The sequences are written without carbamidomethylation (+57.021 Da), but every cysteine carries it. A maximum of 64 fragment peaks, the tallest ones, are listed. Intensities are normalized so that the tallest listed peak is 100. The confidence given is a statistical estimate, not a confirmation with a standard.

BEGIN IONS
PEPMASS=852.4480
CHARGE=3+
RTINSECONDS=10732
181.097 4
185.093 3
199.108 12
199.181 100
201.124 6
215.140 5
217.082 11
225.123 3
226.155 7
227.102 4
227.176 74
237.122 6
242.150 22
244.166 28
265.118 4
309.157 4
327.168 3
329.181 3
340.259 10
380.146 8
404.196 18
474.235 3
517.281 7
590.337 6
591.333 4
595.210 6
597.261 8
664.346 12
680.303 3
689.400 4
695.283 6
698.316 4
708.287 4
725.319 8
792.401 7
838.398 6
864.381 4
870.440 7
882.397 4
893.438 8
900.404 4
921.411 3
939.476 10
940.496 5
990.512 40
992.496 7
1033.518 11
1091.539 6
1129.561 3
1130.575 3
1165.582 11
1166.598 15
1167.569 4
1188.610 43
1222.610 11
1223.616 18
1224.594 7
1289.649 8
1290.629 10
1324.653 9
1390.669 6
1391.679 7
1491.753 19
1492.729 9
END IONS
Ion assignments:
- 244.166: y2 +PK
- 404.196: y3 +C
- 517.281: y4 +L
- 664.346: y5 +F
- 792.401: y6 +Q
- 990.512: y8 +PT
- 1091.539: y9 +T
- 1188.610: y10 +P
- 1289.649: y11 +T
- 1491.753: y13 +TT
- 227.176: b2 +LI
- 340.259: b3 +I
- 226.155: y2-H2O
- 199.181: a2
- 181.097: int. TP-H2O
- 199.108: int. TP
- 215.140: int. IT
- 242.150: int. IQ
- 309.157: int. PTQ-H2O
- 327.168: int. PTQ
- 329.181: int. IQS
- 474.235: int. PTQF
Candidate sequences:
* LIIQSSN[Deamidated]GHITTTPTPTQFLCPK (prob. 0.75)
* LIIQ[Deamidated]SSNGHITTTPTPTQFLCPK (prob. 0.10)
* LIIQSSNGHITTTPTPTQFLCPK isolated at M+1 (prob. 0.10)
Taxon: Homo sapiens; Measured neutral mass: 2554.322 Da

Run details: The biological source of the sample is Homo sapiens. Experimental condition: material: cell line; strain: HEYA8. The peptides come from proteins digested with trypsin. The fragments were produced by HCD.